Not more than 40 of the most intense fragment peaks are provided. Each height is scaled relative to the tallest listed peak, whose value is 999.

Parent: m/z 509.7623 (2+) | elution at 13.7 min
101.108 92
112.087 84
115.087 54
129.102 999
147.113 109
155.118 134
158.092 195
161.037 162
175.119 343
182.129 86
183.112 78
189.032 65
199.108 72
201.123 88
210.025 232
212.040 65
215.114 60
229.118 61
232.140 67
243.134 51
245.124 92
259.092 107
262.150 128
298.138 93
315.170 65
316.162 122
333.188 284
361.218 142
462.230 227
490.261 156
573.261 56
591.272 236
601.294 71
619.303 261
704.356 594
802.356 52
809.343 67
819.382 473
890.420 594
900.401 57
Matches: {"KADLEETGR": 0.99}
Mods: none
Chemical formula: C41H71N13O17
Error: +0.9 ppm
Cleavages seen: 8 of 8
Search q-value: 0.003
Protein's organism: Drosophila melanogaster
Peak labels:
101.11	a1
112.09	Imm-R-NH3
158.09	y1-NH3
175.12	y1
182.13	b2-H2O
183.11	b2-NH3
201.12	int. DL-CO
215.11	y2-NH3
229.12	int. DL
232.14	y2
243.13	int. LE
259.09	int. EE
298.14	b3-NH3
315.17	b3
316.16	y3-NH3
333.19	y3
462.23	y4
573.26	y5-H2O
591.27	y5
704.36	y6
802.36	y7-NH3
819.38	y7
890.42	y8

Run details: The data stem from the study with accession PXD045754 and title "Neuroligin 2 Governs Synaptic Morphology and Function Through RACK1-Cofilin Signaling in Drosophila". Material from Drosophila melanogaster was analysed. Conditions of this sample: extract: affinity pull-down. The digestion used trypsin. Fragmentation: HCD; instrument: Q Exactive.